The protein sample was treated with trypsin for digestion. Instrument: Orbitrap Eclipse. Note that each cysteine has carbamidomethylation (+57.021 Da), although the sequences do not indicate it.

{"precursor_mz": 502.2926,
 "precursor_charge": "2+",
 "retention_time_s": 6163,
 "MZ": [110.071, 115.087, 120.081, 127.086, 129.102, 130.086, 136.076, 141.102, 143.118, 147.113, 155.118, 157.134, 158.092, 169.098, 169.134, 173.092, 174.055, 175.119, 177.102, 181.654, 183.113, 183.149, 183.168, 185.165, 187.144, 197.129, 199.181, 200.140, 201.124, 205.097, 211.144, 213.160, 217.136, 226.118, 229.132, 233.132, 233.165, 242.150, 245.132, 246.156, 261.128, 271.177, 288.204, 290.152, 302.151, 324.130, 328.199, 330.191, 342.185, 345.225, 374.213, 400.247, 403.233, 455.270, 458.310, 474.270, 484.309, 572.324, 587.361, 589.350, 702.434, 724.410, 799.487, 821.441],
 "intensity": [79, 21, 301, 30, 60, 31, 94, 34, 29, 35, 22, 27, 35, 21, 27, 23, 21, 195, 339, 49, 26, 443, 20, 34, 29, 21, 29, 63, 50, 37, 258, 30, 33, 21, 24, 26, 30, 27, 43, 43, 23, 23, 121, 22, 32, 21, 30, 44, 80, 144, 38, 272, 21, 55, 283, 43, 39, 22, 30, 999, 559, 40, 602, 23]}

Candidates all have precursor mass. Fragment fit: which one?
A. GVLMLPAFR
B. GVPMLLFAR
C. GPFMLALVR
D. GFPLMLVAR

Candidate D. b and y ions that find a matching peak: 1 for A, 2 for B, 4 for C and 10 for D.

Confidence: firm
Ion assignments: immonium F at 120.081; y1-NH3 at 158.092; y1 at 175.119; a2 at 177.102; int(PL-CO) at 183.149; int(LV-CO) at 185.165; b2 at 205.097; int(PL) at 211.144; int(LV) at 213.160; int(LM-CO) at 217.136; y2-NH3 at 229.132; int(LM) at 245.132; y2 at 246.156; b3 at 302.151; y3-NH3 at 328.199; int(PLM) at 342.185; y3 at 345.225; y7++ at 400.247; int(PLML) at 455.270; y4 at 458.310; y5-NH3 at 572.324; y5 at 589.350; y6 at 702.434; y7 at 799.487